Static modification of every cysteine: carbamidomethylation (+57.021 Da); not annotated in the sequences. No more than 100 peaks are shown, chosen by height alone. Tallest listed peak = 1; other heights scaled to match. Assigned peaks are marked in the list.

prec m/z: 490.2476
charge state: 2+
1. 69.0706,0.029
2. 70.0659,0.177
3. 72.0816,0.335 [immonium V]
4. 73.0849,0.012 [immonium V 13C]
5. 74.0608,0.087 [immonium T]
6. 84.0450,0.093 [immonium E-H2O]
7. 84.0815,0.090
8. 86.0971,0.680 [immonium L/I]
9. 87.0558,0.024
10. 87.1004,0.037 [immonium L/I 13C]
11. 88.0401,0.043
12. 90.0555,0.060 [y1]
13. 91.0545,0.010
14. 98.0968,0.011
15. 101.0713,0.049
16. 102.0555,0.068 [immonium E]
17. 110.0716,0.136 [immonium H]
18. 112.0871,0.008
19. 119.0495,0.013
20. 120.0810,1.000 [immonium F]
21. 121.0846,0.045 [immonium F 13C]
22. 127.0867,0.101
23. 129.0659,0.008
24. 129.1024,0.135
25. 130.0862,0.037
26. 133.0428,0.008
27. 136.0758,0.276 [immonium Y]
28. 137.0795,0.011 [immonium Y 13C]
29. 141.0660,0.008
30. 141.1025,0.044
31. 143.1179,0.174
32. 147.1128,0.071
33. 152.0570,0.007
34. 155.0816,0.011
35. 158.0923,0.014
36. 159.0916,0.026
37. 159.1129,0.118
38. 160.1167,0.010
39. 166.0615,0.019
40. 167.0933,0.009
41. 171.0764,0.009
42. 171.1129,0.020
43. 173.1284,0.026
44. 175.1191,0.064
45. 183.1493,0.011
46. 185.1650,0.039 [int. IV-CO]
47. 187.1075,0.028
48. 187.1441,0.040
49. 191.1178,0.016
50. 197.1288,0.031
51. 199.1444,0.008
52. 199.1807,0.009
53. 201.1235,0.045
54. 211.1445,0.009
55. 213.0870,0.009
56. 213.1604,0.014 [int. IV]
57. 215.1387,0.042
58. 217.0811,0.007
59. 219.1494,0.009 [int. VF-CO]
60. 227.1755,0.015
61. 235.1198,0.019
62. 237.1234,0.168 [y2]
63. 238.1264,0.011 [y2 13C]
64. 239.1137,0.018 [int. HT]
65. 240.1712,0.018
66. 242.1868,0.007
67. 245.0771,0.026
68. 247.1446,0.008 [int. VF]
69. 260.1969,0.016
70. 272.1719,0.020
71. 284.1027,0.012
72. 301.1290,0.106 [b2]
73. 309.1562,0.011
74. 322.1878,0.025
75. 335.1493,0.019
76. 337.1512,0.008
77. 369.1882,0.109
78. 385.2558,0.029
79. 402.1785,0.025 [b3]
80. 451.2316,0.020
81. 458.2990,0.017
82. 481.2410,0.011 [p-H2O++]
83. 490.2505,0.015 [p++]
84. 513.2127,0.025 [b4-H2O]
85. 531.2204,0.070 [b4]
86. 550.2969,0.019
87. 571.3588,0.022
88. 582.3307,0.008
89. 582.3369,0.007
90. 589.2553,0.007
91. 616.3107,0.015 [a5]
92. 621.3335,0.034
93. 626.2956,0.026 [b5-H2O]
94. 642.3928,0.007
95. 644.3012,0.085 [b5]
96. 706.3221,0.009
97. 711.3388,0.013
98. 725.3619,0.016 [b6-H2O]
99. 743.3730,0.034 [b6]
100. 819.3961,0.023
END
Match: YHTEIVFA
Reliability: 80%
Other contenders: anything else - 20%
Measured neutral mass: 978.481 Da

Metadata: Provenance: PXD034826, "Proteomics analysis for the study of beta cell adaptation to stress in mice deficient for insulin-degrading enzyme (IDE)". Organism of origin: Mus musculus. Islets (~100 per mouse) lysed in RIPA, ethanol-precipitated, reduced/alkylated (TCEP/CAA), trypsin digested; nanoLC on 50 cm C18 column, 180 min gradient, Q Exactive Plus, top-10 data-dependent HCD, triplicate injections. Conditions of this sample: strain: NOD; material: pancreatic islets. Digestion protease: trypsin. Note that fragments of known charge are reported as if singly charged.